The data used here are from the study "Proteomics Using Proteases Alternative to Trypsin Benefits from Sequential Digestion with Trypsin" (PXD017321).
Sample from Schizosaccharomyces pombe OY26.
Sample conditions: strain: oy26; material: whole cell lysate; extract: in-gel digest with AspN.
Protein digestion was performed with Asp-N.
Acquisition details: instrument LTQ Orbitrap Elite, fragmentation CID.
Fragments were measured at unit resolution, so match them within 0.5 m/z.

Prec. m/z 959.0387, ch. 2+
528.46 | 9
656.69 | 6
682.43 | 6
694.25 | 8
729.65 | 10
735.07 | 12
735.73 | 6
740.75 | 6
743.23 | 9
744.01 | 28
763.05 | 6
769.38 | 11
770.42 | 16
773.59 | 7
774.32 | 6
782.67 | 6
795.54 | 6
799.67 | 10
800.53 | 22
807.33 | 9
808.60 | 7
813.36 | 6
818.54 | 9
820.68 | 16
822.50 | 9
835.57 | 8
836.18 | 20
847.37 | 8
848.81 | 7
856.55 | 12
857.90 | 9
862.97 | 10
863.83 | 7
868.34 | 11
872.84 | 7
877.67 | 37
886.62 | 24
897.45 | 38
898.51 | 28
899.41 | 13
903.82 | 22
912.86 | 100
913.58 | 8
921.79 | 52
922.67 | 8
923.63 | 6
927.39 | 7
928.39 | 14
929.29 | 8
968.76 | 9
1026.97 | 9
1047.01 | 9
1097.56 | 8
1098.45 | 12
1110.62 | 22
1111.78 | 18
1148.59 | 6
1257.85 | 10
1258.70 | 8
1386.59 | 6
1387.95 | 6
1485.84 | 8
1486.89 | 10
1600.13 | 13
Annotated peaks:
528.46,b5
769.38,b7
807.33,y8
808.60,y16++
897.45,b8
898.51,b8 13C
921.79,b18++
1110.62,b11
1111.78,b11 13C
1148.59,y12
1257.85,b12
1258.70,b12 13C
1386.59,b13
Top candidate: DVSLLKIQGGVFEVLATAG, probability 99%
Modifications: none
Chemical formula: C87H145N21O27
Calculated mass: 1916.0619 Da
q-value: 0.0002
Species: Schizosaccharomyces pombe